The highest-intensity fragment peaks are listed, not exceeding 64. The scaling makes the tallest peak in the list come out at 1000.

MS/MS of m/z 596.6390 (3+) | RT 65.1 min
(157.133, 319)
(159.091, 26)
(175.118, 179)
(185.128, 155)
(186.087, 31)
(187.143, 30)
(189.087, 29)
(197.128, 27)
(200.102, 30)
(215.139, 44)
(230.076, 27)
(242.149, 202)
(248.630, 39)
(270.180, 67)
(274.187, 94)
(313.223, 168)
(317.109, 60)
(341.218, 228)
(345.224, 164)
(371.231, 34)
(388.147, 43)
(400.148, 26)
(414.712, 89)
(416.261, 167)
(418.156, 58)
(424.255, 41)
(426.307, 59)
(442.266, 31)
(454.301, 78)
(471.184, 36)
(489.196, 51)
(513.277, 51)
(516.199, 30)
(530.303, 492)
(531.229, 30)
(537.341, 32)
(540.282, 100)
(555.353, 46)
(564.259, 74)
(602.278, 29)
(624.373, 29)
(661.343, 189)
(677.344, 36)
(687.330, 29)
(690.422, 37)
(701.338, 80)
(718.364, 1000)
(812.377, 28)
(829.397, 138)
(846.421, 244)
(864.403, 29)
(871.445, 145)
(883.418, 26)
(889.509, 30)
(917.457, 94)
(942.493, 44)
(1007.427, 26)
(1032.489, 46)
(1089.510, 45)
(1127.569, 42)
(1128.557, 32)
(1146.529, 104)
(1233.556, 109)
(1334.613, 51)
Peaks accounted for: 175.12 y1 +R, 274.19 y2 +V, 345.22 y3 +A, 416.26 y4 +A, 530.30 y5 +N, 661.34 y6 +M, 718.36 y7 +G, 846.42 y8 +Q, 917.46 y9 +A, 1032.49 y10 +D, 1089.51 y11 +G, 1146.53 y12 +G, 1233.56 y13 +S, 1334.61 y14 +T, 185.13 b2 +AI, 242.15 b3 +G, 341.22 b4 +V, 454.30 b5 +L, 555.35 b6 +T, 871.45 b10, 942.49 b11 +A, 1127.57 b13 +QG, 513.28 y5-NH3, 701.34 y7-NH3, 829.40 y8-NH3, 537.34 b6-H2O, 624.37 b7-H2O, 157.13 a2, 313.22 a4, 426.31 a5, 186.09 int(QG), 187.14 int(LT-CO), 189.09 int(TS), 197.13 int(LT-H2O), 200.10 int(AQ), 215.14 int(LT), 230.08 int(GGD), 270.18 int(IGV), 317.11 int(SGGD), 371.23 int(GVLT)
Interpretation: AIGVLTSGGDAQGMNAAVR
Estimated probability: 99%
Modifications: none
Chemical formula: C73H126N24O26S
Mass error: -2.5 ppm
Share of listed intensity explained: 84%
Bonds covered: 17 of 18
Neutral mass: 1786.895 Da
Order taken from the database: A1-I2

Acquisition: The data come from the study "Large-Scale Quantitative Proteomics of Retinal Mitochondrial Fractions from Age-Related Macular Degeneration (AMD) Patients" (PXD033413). The sample was sourced from Homo sapiens. Recorded for this sample: material: retinal pigment epithelium, organelle-enriched fraction; clinical group: no AMD (Minnesota Grading System stage 1). Cleavage enzyme: trypsin. Acquired on Orbitrap Fusion Lumos.